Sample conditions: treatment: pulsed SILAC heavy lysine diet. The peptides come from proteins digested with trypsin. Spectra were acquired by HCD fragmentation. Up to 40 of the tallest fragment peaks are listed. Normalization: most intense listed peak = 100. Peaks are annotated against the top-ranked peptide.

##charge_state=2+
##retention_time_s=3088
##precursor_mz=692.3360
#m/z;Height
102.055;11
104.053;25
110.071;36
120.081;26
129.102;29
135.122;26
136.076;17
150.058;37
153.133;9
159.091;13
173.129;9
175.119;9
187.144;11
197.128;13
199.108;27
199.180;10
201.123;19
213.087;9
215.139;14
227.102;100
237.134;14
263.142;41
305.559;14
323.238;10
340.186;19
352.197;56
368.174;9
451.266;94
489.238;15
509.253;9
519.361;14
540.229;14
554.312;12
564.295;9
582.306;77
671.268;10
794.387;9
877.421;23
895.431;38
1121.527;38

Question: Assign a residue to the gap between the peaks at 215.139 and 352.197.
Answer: The two peaks differ by 137.058; this matches histidine (H), residue mass 137.059.

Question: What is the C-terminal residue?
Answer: It is methionine (M).

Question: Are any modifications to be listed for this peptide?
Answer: No, none to report.

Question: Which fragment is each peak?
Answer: 150.058 is y1 +M, 263.142 is y2 +I, 489.238 is y4 +PE, 215.139 is b2 +TI, 352.197 is b3 +H, 451.266 is b4 +V, 582.306 is b5 +M, 340.186 is b6^2+ +P, 794.387 is b7 +D, 895.431 is b8 +T, 1121.527 is b10 +PE, 197.128 is b2-H2O, 564.295 is b5-H2O, 877.421 is b8-H2O, 187.144 is a2, 554.312 is a5, 199.108 is internal-TP, 213.087 is internal-PD, 227.102 is internal-PE, 237.134 is internal-HV, 368.174 is internal-HVM, 540.229 is internal-PDTPE, 102.055 is immonium E, 104.053 is immonium M, 110.071 is immonium H

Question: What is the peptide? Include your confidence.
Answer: TIHVMPDTPEIM
Est. probability: 99%

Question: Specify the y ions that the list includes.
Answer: y1, y2 and y4.